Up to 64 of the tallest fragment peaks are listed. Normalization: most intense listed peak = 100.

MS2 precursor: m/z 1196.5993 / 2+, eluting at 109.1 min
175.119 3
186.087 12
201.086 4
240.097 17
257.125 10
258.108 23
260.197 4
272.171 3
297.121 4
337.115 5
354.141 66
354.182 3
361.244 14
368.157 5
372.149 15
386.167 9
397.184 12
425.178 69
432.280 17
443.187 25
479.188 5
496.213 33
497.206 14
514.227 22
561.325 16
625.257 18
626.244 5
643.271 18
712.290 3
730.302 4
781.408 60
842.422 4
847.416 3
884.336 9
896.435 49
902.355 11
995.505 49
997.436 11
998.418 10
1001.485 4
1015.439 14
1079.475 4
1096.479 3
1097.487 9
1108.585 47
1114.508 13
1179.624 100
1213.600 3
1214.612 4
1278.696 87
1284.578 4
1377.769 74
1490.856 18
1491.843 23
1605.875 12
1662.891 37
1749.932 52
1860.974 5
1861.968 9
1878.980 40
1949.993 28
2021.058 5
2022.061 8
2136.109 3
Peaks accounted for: 260.197 -> y2 +LK | 361.244 -> y3 +T | 432.280 -> y4 +A | 561.325 -> y5 +E | 781.408 -> y7 +GY | 896.435 -> y8 +D | 995.505 -> y9 +V | 1108.585 -> y10 +L | 1179.624 -> y11 +A | 1278.696 -> y12 +V | 1377.769 -> y13 +V | 1490.856 -> y14 +I | 1605.875 -> y15 +D | 1662.891 -> y16 +G | 1749.932 -> y17 +S | 1878.980 -> y18 +E | 1949.993 -> y19 +A | 2021.058 -> y20 +A | 258.108 -> b2 +EQ | 372.149 -> b3 +N | 443.187 -> b4 +A | 514.227 -> b5 +A | 643.271 -> b6 +E | 730.302 -> b7 +S | 902.355 -> b9 +GD | 1015.439 -> b10 +I | 1114.508 -> b11 +V | 1860.974 -> y18-H2O | 1861.968 -> y18-NH3 | 240.097 -> b2-H2O | 354.141 -> b3-H2O | 425.178 -> b4-H2O | 496.213 -> b5-H2O | 497.206 -> b5-NH3 | 625.257 -> b6-H2O | 626.244 -> b6-NH3 | 712.290 -> b7-H2O | 884.336 -> b9-H2O | 997.436 -> b10-H2O | 998.418 -> b10-NH3 | 1096.479 -> b11-H2O | 1097.487 -> b11-NH3 | 186.087 -> internal NA | 201.086 -> internal AE | 257.125 -> internal NAA | 386.167 -> internal NAAE | 2022.061 -> y20 13C
Best hit: EQNAAESGDIVVALVDGYEATLK, firm, 99%
Theoretical neutral mass: 2391.1805 Da; Error: +1.5 ppm; Explained intensity: 93%; Backbone bonds with an ion: 19 of 22; Neutral mass: 2391.184 Da

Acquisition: The specimen is from Paracoccus denitrificans SD1. The proteins underwent trypsin digestion. Mass spectrometer: Orbitrap Exploris 480. Fragmentation method: HCD.